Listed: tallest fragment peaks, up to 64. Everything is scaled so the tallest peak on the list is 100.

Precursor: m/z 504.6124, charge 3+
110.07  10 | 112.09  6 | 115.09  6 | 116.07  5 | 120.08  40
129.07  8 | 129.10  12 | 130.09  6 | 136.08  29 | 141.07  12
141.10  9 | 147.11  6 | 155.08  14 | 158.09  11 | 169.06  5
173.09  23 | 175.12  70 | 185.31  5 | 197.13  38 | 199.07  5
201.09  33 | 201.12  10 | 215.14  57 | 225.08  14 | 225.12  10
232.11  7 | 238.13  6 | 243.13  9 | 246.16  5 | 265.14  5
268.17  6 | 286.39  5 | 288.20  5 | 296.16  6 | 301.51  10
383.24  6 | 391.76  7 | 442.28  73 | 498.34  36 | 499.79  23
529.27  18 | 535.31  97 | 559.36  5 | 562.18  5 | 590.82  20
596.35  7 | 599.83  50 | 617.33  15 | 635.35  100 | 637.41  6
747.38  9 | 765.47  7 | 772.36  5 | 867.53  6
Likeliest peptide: ELAEADTQRPLLR (0.99)
Modified residues: none; Formula: C64H110N20O22; Mass error: +3.3 ppm; Explained intensity: 65%; Cleavages seen: 9 of 12; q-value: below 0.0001
Assigned peaks:
- imm(R-NH3), 112.09
- y1-NH3, 158.09
- int AE-CO, 173.09
- y1, 175.12
- int AE, 201.09
- a2, 215.14
- b2-H2O, 225.12
- b2, 243.13
- y2, 288.20
- y6-NH3++, 383.24
- y6++, 391.76
- y7++, 442.28
- y4, 498.34
- y8++, 499.79
- y9++, 535.31
- y10-H2O++, 590.82
- y10++, 599.83
- y11++, 635.35
- y5-NH3, 637.41
- y6-NH3, 765.47

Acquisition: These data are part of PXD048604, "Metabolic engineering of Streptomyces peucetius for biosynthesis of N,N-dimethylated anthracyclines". The sample comes from Streptomyces peucetius subsp. caesius. Biomass lysed in SDS buffer, chloroform-methanol precipitation, RapiGest, DTT/iodoacetamide, trypsin digestion, StageTip C18 desalting; nanoLC (HSS T3 C18) on Q Exactive HF, positive DDA, MaxQuant LFQ. Proteolysis: trypsin. Acquired on Q Exactive HF with HCD.